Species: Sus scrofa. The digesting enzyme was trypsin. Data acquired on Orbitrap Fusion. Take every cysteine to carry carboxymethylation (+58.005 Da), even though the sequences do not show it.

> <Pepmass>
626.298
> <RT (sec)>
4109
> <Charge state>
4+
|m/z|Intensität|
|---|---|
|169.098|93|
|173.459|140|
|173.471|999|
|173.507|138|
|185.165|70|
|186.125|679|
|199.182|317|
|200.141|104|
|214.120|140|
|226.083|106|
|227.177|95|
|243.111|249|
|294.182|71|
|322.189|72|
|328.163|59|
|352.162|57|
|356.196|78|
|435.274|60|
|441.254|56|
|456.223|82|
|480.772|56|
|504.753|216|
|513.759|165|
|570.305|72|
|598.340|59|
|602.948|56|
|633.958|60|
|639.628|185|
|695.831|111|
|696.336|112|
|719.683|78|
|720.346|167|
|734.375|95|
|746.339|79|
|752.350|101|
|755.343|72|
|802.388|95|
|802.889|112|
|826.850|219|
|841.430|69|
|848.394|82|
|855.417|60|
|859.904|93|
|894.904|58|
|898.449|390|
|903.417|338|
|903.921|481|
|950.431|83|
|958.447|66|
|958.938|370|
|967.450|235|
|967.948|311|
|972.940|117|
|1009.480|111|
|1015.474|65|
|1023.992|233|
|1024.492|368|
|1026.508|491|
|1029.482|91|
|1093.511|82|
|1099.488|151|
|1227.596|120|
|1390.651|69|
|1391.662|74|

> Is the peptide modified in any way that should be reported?
Negative.

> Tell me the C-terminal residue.
Lysine [K].

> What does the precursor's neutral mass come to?
Using (m/z − 1.00728) × 4, the mass is 2501.163 Da.

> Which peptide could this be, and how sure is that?
NVNQIQSDNVYKDEYNHFFK 99%

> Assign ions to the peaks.
  294.182 y2
  441.254 y3
  855.417 y6
  1099.488 y8
  1227.596 y9
  1390.651 y10
  695.831 y10(2+)
  802.388 y12(2+)
  859.904 y13(2+)
  903.417 y14(2+)
  967.450 y15(2+)
  1023.992 y16(2+)
  214.120 b2
  328.163 b3
  456.223 b4
  894.904 y14-17(2+)
  958.447 y15-18(2+)
  958.938 y15-17(2+)
  1015.474 y16-17(2+)
  186.125 a2
  356.196 int(NQI)
  696.336 y10(2+)+i
  802.889 y12(2+)+i
  903.921 y14(2+)+i
  967.948 y15(2+)+i
  1024.492 y16(2+)+i
  1391.662 y10+i
Further peaks fit a co-eluting peptide: LIQGNEYLFR [z=2] - b2 227.177, y2 322.189, y3 435.274, y4 598.340, y6 841.430, y7 898.449, y8 1026.508